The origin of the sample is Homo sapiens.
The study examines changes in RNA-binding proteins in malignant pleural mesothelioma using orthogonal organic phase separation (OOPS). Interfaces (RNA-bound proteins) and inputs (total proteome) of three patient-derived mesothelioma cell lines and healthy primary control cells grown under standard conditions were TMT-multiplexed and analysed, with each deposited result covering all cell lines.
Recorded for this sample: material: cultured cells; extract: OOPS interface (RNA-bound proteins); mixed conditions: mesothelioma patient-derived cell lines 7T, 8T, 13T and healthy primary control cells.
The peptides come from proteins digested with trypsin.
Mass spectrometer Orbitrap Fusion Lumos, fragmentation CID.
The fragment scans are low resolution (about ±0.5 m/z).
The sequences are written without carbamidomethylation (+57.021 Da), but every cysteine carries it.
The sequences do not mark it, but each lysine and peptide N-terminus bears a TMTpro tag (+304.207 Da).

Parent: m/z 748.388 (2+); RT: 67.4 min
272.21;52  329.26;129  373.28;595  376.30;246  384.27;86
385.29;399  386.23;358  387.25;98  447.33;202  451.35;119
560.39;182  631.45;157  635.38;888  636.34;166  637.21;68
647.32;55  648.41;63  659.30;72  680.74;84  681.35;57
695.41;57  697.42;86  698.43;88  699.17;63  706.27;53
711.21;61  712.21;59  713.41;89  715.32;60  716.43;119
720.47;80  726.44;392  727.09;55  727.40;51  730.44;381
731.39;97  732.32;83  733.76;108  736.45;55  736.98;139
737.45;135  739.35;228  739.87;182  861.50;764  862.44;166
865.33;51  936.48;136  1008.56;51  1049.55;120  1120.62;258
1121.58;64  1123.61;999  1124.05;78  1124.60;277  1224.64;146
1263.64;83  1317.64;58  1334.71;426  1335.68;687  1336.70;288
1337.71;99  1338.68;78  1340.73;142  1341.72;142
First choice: AALADDFDTPR
How sure: 0.99
Modifications: only the fixed ones | Elemental formula: C59[13C]7H103N15[15N]2O22 | Calculated monoisotopic mass: 1494.7639 Da | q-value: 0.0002 | Residues whose order the peaks leave open: P10-R11
Peak assignments: 272.21 y2, 373.28 y3, 376.30 b1, 447.33 b2, 560.39 b3, 631.45 b4, 635.38 y5, 636.34 y5+i, 739.35 precursor-18^2, 861.50 b6, 862.44 b6+i, 865.33 y7, 936.48 y8, 1008.56 b7, 1049.55 y9, 1120.62 y10, 1121.58 y10+i, 1123.61 b8, 1224.64 b9